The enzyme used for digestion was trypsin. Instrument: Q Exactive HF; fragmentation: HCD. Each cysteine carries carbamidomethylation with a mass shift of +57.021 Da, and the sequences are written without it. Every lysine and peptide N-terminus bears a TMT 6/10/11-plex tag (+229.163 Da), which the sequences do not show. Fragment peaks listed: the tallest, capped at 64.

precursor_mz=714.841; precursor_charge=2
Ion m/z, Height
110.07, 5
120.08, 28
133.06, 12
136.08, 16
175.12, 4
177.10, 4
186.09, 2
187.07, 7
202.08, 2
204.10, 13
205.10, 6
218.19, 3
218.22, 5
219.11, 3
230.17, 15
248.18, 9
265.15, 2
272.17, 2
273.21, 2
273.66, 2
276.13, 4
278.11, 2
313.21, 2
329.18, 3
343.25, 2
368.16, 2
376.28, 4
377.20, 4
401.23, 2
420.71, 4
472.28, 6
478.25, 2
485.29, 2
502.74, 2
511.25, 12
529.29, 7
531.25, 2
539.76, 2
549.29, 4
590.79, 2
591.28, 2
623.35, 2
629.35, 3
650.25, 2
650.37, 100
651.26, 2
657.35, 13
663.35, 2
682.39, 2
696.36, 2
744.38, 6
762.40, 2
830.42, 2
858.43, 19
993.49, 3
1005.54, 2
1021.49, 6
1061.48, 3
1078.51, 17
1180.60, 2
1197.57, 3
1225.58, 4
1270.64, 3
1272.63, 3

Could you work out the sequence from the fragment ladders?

In neutral form, the 2+ precursor at m/z 714.841 has a mass of 1427.667 Da.

b series (read from the N-terminus; start 1.007, a proton):
b2 401.23: +400.22 = tentatively G + N, after taking off the terminal +229.16, order unknown
b3 472.28: +71.05 = A
b4 529.29: +57.01 = G
b5 657.35: +128.06 = Q
b6 744.38: +87.03 = S
b7 858.43: +114.05 = N
b8 1021.49: +163.06 = Y
b9 1078.51: +57.02 = G
b10 1225.58: +147.07 = F
Final b -> MH+ less water: 185.08 = tentatively A + N, or G + Q, order unknown

Sequence with mass gaps: [400.22 Da]AGQSNYGF[185.08 Da].

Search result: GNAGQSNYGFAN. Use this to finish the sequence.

(tmt)-GN weighs 400.227, for the gap of 400.22.
AN weighs 185.080, for the gap of 185.08.
Whole peptide: calculated 1427.663 Da, measured 1427.667.

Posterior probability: 0.99
Peak identities: imm(F) at 120.08 | y1 at 133.06 | imm(Y) at 136.08 | y2-18 at 186.09 | y2-17 at 187.07 | y2 at 204.10 | intact tag at 230.17 | int(GFA) at 276.13 | int(YGF) at 368.16 | b2 at 401.23 | b3 at 472.28 | b4 at 529.29 | b5 at 657.35 | b6 at 744.38 | b7 at 858.43 | a8 at 993.49 | b8 at 1021.49 | b9-17 at 1061.48 | b9 at 1078.51 | b10 at 1225.58